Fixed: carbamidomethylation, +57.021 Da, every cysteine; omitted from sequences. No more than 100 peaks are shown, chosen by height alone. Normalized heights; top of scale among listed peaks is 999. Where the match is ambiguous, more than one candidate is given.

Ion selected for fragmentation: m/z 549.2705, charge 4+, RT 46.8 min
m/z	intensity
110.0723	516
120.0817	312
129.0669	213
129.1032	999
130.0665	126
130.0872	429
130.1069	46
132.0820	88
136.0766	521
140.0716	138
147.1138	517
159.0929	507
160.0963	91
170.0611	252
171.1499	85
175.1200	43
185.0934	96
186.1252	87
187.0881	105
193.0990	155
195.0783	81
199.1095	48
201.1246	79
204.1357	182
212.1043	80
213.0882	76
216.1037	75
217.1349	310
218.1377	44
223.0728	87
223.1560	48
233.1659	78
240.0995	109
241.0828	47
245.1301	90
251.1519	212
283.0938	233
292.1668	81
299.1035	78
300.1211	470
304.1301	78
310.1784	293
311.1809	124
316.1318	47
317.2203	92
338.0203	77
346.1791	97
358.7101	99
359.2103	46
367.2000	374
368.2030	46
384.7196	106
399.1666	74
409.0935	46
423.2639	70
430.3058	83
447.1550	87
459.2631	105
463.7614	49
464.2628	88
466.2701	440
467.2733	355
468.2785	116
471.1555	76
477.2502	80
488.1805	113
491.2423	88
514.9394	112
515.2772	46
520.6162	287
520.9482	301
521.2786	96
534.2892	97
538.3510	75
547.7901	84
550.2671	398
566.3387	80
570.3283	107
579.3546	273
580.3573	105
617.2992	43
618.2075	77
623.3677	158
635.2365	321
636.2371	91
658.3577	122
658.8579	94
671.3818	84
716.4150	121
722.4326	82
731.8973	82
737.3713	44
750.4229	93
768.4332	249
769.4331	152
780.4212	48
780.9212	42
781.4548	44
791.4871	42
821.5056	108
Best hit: [+42.0106]-EQGYDPFKEDLNHLVGYK
Probability correct: 99%
Modifications: acetylation on the N-terminus | Chemical formula: C100H144N24O32 | Theoretical neutral mass: 2193.0378 Da | Precursor mass error: +6.8 ppm | Share of listed intensity explained: 56% | Bonds covered: 10 of 17 | Source protein: Nucleotide triphosphate diphosphatase NUDT15 (NUDT15, Q9NV35) | Protein positions: 143-160 | Taxon: Homo sapiens
Fragment matches: Imm-H 110.0723, Imm-F 120.0817, y_1-H2O 129.1032, y_1-NH3 130.0872, y_1-H2O 13C 130.1069, Imm-Y 136.0766, y_1 147.1138, internal DP-CO 185.0934, internal DP 213.0882, internal PF-CO 217.1349, internal PF-CO 13C 218.1377, internal HL-CO 223.1560, internal PF 245.1301, internal HL 251.1519, b_2-NH3 283.0938, y_2-H2O 292.1668, b_2 300.1211, y_2 310.1784, y_2 13C 311.1809, y_6++ 358.7101, y_6++ 13C 359.2103, y_3 367.2000, y_3 13C 368.2030, y_8-NH3++ 463.7614, internal NHLV 464.2628, y_4 466.2701, y_13+++ 520.6162, y_13+++ 13C 520.9482, y_13+++ 13C2 521.2786, y_5 579.3546, y_5 13C 580.3573, internal PFKED 617.2992, b_5-NH3 618.2075, b_5 635.2365, b_5 13C 636.2371, y_11++ 658.3577, y_11++ 13C 658.8579, y_6 716.4150, y_12++ 731.8973, y_13++ 780.4212, y_13++ 13C 780.9212

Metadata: The sample under study is from Homo sapiens. Protease: trypsin. The fragments were produced by HCD.